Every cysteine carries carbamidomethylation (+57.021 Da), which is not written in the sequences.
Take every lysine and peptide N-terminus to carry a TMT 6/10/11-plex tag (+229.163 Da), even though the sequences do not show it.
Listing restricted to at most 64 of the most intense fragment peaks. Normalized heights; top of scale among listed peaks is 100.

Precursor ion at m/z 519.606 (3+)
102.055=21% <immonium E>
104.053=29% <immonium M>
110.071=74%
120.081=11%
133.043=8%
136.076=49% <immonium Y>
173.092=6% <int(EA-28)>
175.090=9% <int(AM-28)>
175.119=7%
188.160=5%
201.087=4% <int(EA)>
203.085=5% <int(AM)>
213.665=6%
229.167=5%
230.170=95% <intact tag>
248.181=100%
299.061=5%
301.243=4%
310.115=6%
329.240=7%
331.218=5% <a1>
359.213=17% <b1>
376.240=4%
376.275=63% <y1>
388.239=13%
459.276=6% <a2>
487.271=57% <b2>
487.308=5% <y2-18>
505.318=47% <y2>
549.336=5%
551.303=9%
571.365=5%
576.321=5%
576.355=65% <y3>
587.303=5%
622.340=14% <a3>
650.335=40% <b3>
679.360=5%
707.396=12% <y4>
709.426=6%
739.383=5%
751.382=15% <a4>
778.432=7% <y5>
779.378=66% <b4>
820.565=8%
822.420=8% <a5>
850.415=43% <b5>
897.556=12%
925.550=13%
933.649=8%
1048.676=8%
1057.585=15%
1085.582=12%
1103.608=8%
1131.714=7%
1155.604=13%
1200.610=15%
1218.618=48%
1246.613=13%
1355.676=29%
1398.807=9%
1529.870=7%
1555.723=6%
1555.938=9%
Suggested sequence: EQYEAMAEK
Chance of being right: 0.99
Modifications: only the fixed ones | Formula: C62[13C]8H111N13[15N]2O22S | Monoisotopic mass: 1555.7958 Da | Share of listed intensity explained: 56% | Backbone bonds with an ion: 8 of 8 | Protein's organism: Homo sapiens | Neutral mass: 1555.796 Da | Order not shown by the fragments: none

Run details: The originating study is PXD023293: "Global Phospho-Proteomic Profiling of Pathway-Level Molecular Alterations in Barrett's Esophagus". The sample was sourced from Homo sapiens. Recorded for this sample: material: esophageal biopsy; multiplexed: Barrett's esophagus, paired adjacent normal and non-Barrett's control biopsies. The sample was digested using trypsin. Source instrument: Q Exactive HF-X. Note that fragments of known charge are reported as if singly charged.